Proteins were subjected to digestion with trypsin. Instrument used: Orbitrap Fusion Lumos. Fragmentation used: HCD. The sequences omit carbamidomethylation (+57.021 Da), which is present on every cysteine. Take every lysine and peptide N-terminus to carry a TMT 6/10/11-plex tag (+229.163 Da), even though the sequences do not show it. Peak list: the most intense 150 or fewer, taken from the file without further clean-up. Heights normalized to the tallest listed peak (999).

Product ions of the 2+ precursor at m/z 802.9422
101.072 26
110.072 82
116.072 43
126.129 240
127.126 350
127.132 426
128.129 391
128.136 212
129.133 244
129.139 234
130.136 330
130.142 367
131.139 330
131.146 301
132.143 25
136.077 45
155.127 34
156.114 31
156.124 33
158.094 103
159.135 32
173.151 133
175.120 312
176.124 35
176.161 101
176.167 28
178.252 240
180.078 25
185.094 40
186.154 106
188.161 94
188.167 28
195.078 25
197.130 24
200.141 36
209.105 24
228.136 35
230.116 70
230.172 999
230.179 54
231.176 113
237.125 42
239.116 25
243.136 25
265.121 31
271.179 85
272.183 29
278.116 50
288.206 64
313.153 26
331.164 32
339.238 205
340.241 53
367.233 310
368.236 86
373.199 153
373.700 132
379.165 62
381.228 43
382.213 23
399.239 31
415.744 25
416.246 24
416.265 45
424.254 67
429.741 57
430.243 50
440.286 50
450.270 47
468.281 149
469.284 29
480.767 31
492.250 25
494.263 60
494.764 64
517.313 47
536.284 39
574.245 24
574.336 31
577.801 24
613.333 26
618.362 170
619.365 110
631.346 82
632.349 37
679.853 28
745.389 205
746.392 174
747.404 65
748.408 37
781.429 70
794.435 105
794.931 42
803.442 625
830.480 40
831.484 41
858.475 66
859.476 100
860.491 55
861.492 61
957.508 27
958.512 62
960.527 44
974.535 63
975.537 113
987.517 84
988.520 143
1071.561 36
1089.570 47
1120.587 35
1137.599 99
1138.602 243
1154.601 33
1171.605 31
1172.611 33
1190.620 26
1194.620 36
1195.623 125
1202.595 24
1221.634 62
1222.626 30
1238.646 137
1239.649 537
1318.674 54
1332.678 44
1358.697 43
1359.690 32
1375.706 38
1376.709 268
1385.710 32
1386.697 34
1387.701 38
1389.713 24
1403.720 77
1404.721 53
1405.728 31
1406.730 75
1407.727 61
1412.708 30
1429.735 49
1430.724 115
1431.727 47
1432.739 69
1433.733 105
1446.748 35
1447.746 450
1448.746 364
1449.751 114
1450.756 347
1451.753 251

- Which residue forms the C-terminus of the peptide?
  R (arginine).

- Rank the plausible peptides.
  1. HTYNLETTQIR 0.99

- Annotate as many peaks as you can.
  y1	175.120
y2	288.206
y3	416.265
y4	517.313
y5	618.362
y6	747.404
y7	860.491
y8	974.535
y9	1137.599
y10	1238.646
b1	367.233
b2	468.281
b3	631.346
b4	745.389
b5	858.475
b5 2+	429.741
b6	987.517
b6 2+	494.263
y1-NH3	158.094
y2-NH3	271.179
y3-NH3	399.239
y8-NH3	957.508
b2-H2O	450.270
b3-H2O	613.333
b8-H2O	1171.605
a1	339.238
a2	440.286
a5	830.480
internal TTQ-H2O	313.153
internal TTQ	331.164
internal TYN	379.165
internal TYNL	492.250
imm. Q	101.072
imm. H	110.072
imm. Y	136.077
cleaved tag	230.172
reporter ion	126.129
reporter ion	127.126
reporter ion	127.132
reporter ion	128.129
reporter ion	128.136
reporter ion	129.133
reporter ion	129.139
reporter ion	130.136
reporter ion	130.142
reporter ion	131.139
reporter ion	131.146
reporter ion isotope	132.143
y1 isotope	176.124
cleaved tag isotope	231.176
y2-NH3 isotope	272.183
a1 isotope	340.241
b1 isotope	368.236
b5 2+ isotope	430.243
b2 isotope	469.284
b6 2+ isotope	494.764
y5 isotope	619.365
b3 isotope	632.349
b4 isotope	746.392
y6 isotope	748.408
a5 isotope	831.484
b8-H2O isotope	1172.611

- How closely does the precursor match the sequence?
  Calculation gives m/z 802.9333, hence an error of +11.0 ppm.

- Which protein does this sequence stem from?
  2-hydroxyglutaryl-CoA dehydratase D-component (Dhaf_3912, B8FSD9), residues 337 to 347.